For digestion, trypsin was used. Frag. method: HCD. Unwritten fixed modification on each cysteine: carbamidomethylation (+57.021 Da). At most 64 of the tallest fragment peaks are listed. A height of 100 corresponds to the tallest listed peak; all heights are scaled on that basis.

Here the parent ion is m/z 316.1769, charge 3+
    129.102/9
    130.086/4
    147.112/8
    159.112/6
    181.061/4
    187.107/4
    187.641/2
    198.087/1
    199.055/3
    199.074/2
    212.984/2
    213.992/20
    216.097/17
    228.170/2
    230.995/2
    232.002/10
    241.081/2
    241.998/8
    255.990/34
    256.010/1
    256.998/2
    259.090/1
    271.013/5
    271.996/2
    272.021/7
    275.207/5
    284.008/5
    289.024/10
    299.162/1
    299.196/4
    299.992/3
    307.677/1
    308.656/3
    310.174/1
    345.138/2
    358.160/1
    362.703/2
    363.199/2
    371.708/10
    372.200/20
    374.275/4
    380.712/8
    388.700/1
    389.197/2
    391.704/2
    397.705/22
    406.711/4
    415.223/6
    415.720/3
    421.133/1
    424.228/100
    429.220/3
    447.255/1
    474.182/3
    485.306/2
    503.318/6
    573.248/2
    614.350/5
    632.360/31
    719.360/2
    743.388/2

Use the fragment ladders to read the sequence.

The precursor ion at m/z 316.1769 carries charge 3+, so its neutral mass is 945.509 Da.

y series, C-terminal residue first, counted from water plus a proton (19.018):
y1 147.112: +128.094 = K
y2 275.207: +128.095 = K
y3 374.275: +99.068 = V
y4 503.318: +129.043 = E
y5 632.360: +129.042 = E
Going from the last y ion to the whole peptide (MH+): 314.16 = a gap that fits K + W, or Q + W (order open)

Reading the b ions from the N-terminus, with a proton (1.007) as the start:
b2 187.107: +186.100 = a gap that fits S + V (order open)
b 573.248: +386.141 = a gap, not read here
The gap from the last b ion to the whole peptide (MH+, less water) is 355.26, which corresponds to a gap, not read here

Joining the ladders at b 187.107 and y 632.360: 128.06 = Q

These singly charged ions give only part of the sequence: <186.100>QEEVKK.

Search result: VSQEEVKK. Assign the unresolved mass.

VS accounts for the 186.100 gap (calc. 186.100).
The whole peptide comes to 945.513 Da, against 945.509 measured.

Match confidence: 99%
Annotation: 129.102 -> y1-H2O; 130.086 -> y1-NH3; 147.112 -> y1; 159.112 -> a2; 187.107 -> b2; 187.641 -> y3^2; 198.087 -> internal SQ-H2O; 216.097 -> internal SQ; 228.170 -> internal VK; 241.081 -> internal EE-H2O; 259.090 -> internal EE; 275.207 -> y2; 307.677 -> y5-H2O^2; 310.174 -> precursor-H2O^3; 345.138 -> internal SQE; 358.160 -> internal EEV; 371.708 -> y6-H2O^2; 372.200 -> y6-NH3^2; 374.275 -> y3; 380.712 -> y6^2; 391.704 -> b7-H2O^2; 415.223 -> y7-H2O^2; 415.720 -> y7-NH3^2; 424.228 -> y7^2; 474.182 -> internal SQEE; 485.306 -> y4-H2O; 503.318 -> y4; 573.248 -> b5; 614.350 -> y5-H2O; 632.360 -> y5; 743.388 -> y6-NH3